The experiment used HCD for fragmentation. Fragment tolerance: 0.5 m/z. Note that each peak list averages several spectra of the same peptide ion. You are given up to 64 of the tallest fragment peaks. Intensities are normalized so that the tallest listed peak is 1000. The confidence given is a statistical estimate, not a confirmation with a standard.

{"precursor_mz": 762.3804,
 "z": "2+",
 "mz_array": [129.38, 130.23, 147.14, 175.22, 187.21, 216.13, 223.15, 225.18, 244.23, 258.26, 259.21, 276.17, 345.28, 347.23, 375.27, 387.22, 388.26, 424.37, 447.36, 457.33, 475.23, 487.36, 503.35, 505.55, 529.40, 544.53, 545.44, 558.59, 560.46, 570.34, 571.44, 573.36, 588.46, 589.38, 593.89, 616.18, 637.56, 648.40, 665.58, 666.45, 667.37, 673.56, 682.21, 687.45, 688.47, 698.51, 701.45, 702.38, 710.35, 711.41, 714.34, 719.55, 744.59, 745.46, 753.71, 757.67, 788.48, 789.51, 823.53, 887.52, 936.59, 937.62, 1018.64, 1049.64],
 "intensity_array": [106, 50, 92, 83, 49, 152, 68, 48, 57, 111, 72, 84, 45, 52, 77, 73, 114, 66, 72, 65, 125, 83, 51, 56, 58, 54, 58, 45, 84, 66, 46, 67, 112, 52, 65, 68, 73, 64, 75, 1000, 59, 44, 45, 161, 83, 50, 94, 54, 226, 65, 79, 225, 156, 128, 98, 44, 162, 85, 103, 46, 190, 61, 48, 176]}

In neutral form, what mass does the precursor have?
(m/z − 1.00728) × 2 = 1522.746 Da.

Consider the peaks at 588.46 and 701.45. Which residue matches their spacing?
The gap equals 112.99 and corresponds to leucine or isoleucine (L/I), which has a residue mass of 113.08.

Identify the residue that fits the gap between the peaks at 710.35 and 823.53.
For a gap of 113.18, the match is leucine or isoleucine (L/I), with residue mass 113.08.

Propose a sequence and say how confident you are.
SYSHLLIHTC[+57.0215]HR
Chance of being right: 99%
Also possible: none

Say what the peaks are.
666.45,b11-H2O++
710.35,y5+
936.59,y7+
1049.64,y8+
475.23,b4+
588.46,b5+
823.53,y6+
753.71,precursor-H2O++
701.45,b6+
560.46,a5+
175.22,y1+
637.56,y10++
447.36,a4+
223.15,a2+
573.36,y4+
570.34,b5-H2O+
593.89,y9++
457.33,b4-H2O+
711.41,y5+ iso1
937.62,y7+ iso1
702.38,b6+ iso1
589.38,b5+ iso1

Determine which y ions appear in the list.
y1, y4, y5, y6, y7, y8, y9 and y10.